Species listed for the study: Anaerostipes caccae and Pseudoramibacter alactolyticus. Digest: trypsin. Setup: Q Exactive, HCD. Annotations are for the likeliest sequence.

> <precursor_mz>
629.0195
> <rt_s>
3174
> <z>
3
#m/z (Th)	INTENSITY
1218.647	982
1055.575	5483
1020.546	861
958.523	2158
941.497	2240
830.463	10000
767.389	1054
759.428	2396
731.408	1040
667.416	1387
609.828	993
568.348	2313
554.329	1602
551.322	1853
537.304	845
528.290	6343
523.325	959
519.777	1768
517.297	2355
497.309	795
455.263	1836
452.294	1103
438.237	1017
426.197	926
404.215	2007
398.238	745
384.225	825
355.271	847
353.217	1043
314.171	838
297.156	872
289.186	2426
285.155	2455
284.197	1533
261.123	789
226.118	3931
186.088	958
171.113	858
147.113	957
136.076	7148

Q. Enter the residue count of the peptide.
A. 18 amino acid residues.

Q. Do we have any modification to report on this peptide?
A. None.

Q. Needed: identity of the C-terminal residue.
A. Lysine [K].

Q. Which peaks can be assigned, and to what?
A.
y1 +K 147.113
y3 +AA 289.186
y4 +D 404.215
y5 +L 517.297
y7 +EL 759.428
y9 +QA 958.523
y10++ +P 528.290
y11 +Y 1218.647
y11++ 609.828
b2 +IG 171.113
b3 +L 284.197
b5 +VN 497.309
b6 +A 568.348
b7 +V 667.416
b10 +YPQ 1055.575
y9-NH3 941.497
y10-NH3++ 519.777
b6-NH3 551.322
internal NA 186.088
internal PQ 226.118
internal YP 261.123
internal VNA 285.155
internal PQA 297.156
internal AEL 314.171
internal GLVN 384.225
internal LVNA 398.238
internal PQAE 426.197
imm(Y) 136.076

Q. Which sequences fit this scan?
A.
* IGLVNAVYPQAELLDAAK (prob. 99%)

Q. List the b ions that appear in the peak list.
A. b2, b3, b5, b6, b7 and b10.

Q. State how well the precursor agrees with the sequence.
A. Calculated m/z: 629.0192; error: +0.5 ppm.

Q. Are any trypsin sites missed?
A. No.